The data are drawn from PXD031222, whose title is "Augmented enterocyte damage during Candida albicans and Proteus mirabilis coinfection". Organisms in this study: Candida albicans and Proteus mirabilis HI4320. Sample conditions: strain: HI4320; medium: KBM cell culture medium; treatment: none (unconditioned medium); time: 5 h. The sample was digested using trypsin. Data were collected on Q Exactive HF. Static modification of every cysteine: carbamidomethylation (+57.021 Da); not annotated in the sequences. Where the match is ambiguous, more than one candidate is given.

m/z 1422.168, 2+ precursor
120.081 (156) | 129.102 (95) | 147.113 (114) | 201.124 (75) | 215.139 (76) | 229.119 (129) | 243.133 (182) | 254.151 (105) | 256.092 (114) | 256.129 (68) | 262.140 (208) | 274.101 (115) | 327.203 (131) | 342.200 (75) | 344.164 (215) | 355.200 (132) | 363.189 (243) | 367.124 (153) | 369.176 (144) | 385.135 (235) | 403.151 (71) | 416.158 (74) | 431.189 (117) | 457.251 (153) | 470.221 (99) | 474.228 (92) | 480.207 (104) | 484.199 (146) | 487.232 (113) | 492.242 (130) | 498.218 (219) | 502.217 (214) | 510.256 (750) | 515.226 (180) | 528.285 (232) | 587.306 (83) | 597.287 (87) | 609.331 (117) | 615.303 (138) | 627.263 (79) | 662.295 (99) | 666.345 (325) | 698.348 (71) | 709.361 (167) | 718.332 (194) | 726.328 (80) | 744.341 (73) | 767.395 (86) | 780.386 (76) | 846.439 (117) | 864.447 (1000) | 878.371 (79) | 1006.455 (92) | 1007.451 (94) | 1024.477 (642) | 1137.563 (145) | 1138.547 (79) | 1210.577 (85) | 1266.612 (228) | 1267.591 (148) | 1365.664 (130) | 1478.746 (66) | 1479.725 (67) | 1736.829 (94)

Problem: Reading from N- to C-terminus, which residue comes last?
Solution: Lysine, written K.

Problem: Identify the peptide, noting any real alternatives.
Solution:
#1 VEDGTLESEFSGNLVEICPTGVFTDK, 0.99

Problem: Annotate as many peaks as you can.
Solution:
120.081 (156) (Imm-F) | 129.102 (95) (y1-H2O) | 147.113 (114) (y1) | 201.124 (75) (a2) | 215.139 (76) (int. TL) | 229.119 (129) (b2) | 243.133 (182) (int. LE) | 254.151 (105) (?) | 256.092 (114) (int. DGT-H2O) | 256.129 (68) (int. PTG) | 262.140 (208) (y2) | 274.101 (115) (int. DGT) | 327.203 (131) (int. NLV) | 342.200 (75) (int. LVE) | 344.164 (215) (?) | 355.200 (132) (int. PTGV) | 363.189 (243) (y3) | 367.124 (153) (?) | 369.176 (144) (?) | 385.135 (235) (?) | 403.151 (71) (?) | 416.158 (74) (int. CPTG) | 431.189 (117) (?) | 457.251 (153) (?) | 470.221 (99) (?) | 474.228 (92) (?) | 480.207 (104) (?) | 484.199 (146) (b5-H2O) | 487.232 (113) (?) | 492.242 (130) (y4-H2O) | 498.218 (219) (?) | 502.217 (214) (b5) | 510.256 (750) (y4) | 515.226 (180) (?) | 528.285 (232) (?) | 587.306 (83) (a6) | 597.287 (87) (b6-H2O) | 609.331 (117) (y5) | 615.303 (138) (b6) | 627.263 (79) (?) | 662.295 (99) (?) | 666.345 (325) (y6) | 698.348 (71) (?) | 709.361 (167) (?) | 718.332 (194) (?) | 726.328 (80) (b7-H2O) | 744.341 (73) (b7) | 767.395 (86) (y7) | 780.386 (76) (?) | 846.439 (117) (y8-H2O) | 864.447 (1000) (y8) | 878.371 (79) (?) | 1006.455 (92) (y9-H2O) | 1007.451 (94) (y9-NH3) | 1024.477 (642) (y9) | 1137.563 (145) (y10) | 1138.547 (79) (?) | 1210.577 (85) (?) | 1266.612 (228) (y11) | 1267.591 (148) (?) | 1365.664 (130) (y12) | 1478.746 (66) (y13) | 1479.725 (67) (?) | 1736.829 (94) (y16)